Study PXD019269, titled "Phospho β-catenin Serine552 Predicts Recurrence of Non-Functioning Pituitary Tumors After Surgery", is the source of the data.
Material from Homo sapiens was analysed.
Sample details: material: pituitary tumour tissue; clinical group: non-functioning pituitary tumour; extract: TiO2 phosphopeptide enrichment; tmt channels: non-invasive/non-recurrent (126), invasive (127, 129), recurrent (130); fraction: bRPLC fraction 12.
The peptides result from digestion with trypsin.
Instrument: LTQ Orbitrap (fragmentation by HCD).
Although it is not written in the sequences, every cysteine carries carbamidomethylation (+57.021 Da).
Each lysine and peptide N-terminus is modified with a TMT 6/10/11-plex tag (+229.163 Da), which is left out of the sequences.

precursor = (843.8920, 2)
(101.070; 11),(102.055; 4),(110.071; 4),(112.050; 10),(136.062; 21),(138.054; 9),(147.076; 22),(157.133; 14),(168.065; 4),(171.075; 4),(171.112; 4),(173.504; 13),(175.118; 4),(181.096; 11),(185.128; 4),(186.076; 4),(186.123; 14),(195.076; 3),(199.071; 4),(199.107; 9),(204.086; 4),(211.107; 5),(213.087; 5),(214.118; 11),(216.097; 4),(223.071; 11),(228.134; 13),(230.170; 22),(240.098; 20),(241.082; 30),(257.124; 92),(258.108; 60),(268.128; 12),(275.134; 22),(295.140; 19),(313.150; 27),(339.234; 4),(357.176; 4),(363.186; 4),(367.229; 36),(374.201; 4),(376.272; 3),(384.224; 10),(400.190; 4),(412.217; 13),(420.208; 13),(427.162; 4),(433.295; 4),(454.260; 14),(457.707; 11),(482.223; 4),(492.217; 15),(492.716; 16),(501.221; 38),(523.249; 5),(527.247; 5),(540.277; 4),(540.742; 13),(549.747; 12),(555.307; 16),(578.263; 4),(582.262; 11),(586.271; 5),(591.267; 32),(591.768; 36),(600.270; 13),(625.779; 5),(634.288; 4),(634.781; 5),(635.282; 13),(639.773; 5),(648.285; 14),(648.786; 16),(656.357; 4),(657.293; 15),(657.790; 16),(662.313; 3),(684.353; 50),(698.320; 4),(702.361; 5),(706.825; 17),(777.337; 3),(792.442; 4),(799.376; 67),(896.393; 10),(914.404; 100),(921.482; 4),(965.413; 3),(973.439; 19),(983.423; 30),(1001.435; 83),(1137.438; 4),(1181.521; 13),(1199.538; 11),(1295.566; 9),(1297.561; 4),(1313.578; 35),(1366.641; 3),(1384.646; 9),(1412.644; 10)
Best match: HSTEN(deam)DSPTNVQQ
Posterior probability: 99%
Elemental formula: C65[13C]4H108N19[15N]O29
Theoretical neutral mass: 1685.7696 Da
Share of listed intensity explained: 78%
Cleavages seen: 12 of 12
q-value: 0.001
Organism: Homo sapiens
Residues the ladder does not order: none
Assignments:
| m/z | ion |
|---|---|
| 914.404 | b_6 |
| 257.124 | y_2-H2O |
| 1001.435 | b_7 |
| 799.376 | b_5 |
| 258.108 | y_2-NH3 |
| 684.353 | b_4 |
| 501.221 | b_7++ |
| 367.229 | b_1 |
| 591.768 | b_9-H2O++ 13C |
| 1313.578 | b_10 |
| 591.267 | b_9-H2O++ |
| 983.423 | b_7-H2O |
| 313.150 | int PTN |
| 275.134 | y_2 |
| 147.076 | y_1 |
| 230.170 | tag ion |
| 295.140 | int PTN-H2O |
| 973.439 | a_7 |
| 706.825 | b_11++ |
| 648.786 | b_10-NH3++ |
| 657.790 | b_10++ 13C |
| 555.307 | b_3 |
| 492.716 | b_7-H2O++ 13C |
| 657.293 | b_10++ |
| 492.217 | b_7-H2O++ |
| 648.285 | b_10-H2O++ |
| 454.260 | b_2 |
| 186.123 | int NV-CO |
| 600.270 | b_9++ |
| 412.217 | int PTNV |
| 1181.521 | b_9-H2O |
| 228.134 | int VQ |
| 540.742 | b_8-H2O++ |
| 549.747 | b_8++ |
| 457.707 | b_6++ |
| 181.096 | int PT-H2O |
| 1199.538 | b_9 |
| 101.070 | imm. Q |
| 214.118 | int NV |
| 1412.644 | b_11 |
| 896.393 | b_6-H2O |
| 199.107 | int PT |
| 1295.566 | b_10-H2O |
| 1384.646 | a_11 |
| 216.097 | int TN |
| 656.357 | a_4 |
| 339.234 | a_1 |
| 698.320 | b_11-NH3++ |
| 357.176 | y_3-NH3 |
| 171.112 | int PT-CO |
| 110.071 | imm. H |
| 540.277 | int PTNVQ |
| 374.201 | y_3 |
| 102.055 | imm. E |